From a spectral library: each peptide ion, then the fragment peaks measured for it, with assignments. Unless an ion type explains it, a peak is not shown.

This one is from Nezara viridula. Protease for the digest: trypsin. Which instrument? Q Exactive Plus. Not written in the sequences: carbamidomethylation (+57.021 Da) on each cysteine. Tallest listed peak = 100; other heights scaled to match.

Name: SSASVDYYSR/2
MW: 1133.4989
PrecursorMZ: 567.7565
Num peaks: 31
131.081 11 internal-SA-28
136.076 10 immonium Y
147.076 41 a2
157.061 38 b2-18
159.076 13 internal-SA
159.113 9 internal-SV-28
169.096 2 internal-SV-18
175.071 36 b2
175.119 15 y1
187.107 2 internal-SV
215.102 2 internal-VD
228.097 51 b3-18
246.107 12 b3
251.101 3 internal-YS
262.150 10 y2
279.098 2 internal-DY
302.134 3 internal-SVD
315.129 25 b4-18
333.140 9 b4
414.197 8 b5-18
425.214 19 y3
471.718 2 y8-18^2
515.235 3 y9-18^2
558.751 2 precursor-18^2
588.278 54 y4
686.281 2 y5-17
703.304 100 y5
802.371 49 y6
871.386 3 y7-18
889.403 74 y7
960.439 47 y8
How sure: 99%

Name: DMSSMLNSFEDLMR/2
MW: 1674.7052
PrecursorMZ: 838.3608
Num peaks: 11
219.079 42 a2
247.074 38 b2
403.128 17 b4-18
421.141 13 b4
663.309 14 y5
897.415 55 y7
1011.459 100 y8
1124.551 70 y9
1255.593 13 y10
1342.608 18 y11
1429.642 18 y12
How sure: 99%

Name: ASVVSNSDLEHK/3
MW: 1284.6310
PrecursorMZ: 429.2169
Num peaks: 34
102.055 9 immonium E
110.071 50 immonium H
129.102 67 y1-18
130.086 17 y1-17
131.081 53 a2
147.113 30 y1
159.076 50 b2
159.113 76 internal-SV-28
169.096 15 internal-SV-18
171.149 71 internal-VV-28
187.108 60 internal-SV
199.144 24 internal-VV
202.082 15 internal-SN
240.134 27 b3-18
258.145 8 b3
266.160 15 y2-18
267.110 7 internal-EH
284.171 38 y2
413.213 12 y3
421.703 14 y7^2
456.213 11 y8-18^2
456.707 18 y8-17^2
465.219 46 y8^2
505.749 11 y9-18^2
506.242 8 y9-17^2
514.752 40 y9^2
526.296 19 y4
641.324 16 y5
728.355 35 y6
842.396 31 y7
911.425 12 y8-18
912.409 16 y8-17
929.431 100 y8
1028.499 18 y9
How sure: 99%